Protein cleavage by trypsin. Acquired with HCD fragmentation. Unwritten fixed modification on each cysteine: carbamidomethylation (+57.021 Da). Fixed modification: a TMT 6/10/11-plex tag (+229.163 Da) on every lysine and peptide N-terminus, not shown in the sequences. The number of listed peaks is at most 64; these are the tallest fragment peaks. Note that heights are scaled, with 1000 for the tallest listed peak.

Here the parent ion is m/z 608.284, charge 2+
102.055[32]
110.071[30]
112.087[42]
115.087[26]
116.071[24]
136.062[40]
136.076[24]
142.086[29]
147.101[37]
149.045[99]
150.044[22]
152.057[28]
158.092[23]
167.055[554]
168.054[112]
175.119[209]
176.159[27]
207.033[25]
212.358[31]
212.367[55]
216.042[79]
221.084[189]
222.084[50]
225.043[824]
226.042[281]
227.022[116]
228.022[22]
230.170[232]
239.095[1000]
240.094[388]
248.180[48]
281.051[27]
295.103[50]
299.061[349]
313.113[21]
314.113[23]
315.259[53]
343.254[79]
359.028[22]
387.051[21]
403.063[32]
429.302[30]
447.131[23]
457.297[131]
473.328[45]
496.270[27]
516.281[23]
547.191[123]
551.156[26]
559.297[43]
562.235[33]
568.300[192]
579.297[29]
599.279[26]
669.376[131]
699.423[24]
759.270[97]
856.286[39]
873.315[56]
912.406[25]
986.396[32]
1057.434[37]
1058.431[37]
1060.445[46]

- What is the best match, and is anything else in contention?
  LNPDY(ph)ER
Reliability: confident

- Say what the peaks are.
  102.055 is immonium E | 112.087 is immonium R-NH3 | 136.076 is immonium Y | 158.092 is y1-NH3 | 175.119 is y1 | 216.042 is immonium Y(ph) | 230.170 is intact tag | 315.259 is a1 | 343.254 is b1 | 429.302 is a2 | 457.297 is b2 | 547.191 is y3 | 559.297 is prec-H3PO4²⁺ | 599.279 is prec-H2O²⁺ | 669.376 is b4 | 759.270 is y5 | 856.286 is y6-NH3 | 873.315 is y6 | 912.406 is b5

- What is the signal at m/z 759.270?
  m/z 759.270 corresponds to y5, i.e. the last 5 residues (PDYER), charge 1+.